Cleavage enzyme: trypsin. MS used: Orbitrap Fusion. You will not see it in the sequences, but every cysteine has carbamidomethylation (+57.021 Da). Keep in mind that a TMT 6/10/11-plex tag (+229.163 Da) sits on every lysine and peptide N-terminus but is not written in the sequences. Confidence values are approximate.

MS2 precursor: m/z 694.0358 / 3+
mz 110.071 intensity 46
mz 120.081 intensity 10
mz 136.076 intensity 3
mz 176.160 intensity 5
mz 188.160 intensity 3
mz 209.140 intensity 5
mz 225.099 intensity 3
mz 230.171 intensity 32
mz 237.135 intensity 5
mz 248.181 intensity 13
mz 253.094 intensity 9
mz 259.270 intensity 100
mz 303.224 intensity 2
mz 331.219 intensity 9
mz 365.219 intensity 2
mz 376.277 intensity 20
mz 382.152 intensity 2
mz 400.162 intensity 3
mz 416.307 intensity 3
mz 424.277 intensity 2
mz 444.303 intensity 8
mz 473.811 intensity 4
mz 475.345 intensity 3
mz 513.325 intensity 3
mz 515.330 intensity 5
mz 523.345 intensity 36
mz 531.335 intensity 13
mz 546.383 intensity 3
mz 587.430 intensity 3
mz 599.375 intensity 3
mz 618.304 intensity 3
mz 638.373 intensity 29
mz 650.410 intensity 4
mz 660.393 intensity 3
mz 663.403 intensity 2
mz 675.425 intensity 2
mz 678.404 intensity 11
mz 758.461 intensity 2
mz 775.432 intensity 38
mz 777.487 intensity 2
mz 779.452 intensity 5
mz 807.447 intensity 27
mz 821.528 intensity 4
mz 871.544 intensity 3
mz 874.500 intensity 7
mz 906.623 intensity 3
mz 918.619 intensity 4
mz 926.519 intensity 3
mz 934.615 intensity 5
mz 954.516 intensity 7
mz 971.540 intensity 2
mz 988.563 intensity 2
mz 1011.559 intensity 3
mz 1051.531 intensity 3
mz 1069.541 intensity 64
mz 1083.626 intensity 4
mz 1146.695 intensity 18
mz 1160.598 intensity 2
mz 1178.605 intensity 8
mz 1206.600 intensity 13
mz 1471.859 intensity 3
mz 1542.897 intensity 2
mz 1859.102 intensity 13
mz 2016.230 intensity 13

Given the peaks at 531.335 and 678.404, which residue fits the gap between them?
Gap: 147.069 | Match: phenylalanine (F) | Residue mass: 147.068

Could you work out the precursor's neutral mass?
It comes to 2079.086 Da, via (m/z − 1.00728) × 3.

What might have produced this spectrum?
TISFEFDHVHDFK
Assignment confidence: 99%

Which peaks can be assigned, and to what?
376.277 is y1, 523.345 is y2, 638.373 is y3, 775.432 is y4, 874.500 is y5, 1011.559 is y6, 331.219 is b1, 444.303 is b2, 531.335 is b3, 678.404 is b4, 807.447 is b5, 954.516 is b6, 1069.541 is b7, 1206.600 is b8, 513.325 is b3-H2O, 660.393 is b4-H2O, 1051.531 is b7-H2O, 303.224 is a1, 416.307 is a2, 650.410 is a4, 779.452 is a5, 926.519 is a6, 1178.605 is a8, 209.140 is int. HV-CO, 225.099 is int. DH-CO, 237.135 is int. HV, 253.094 is int. DH, 400.162 is int. FDH, 110.071 is immonium H, 120.081 is immonium F, 230.171 is intact tag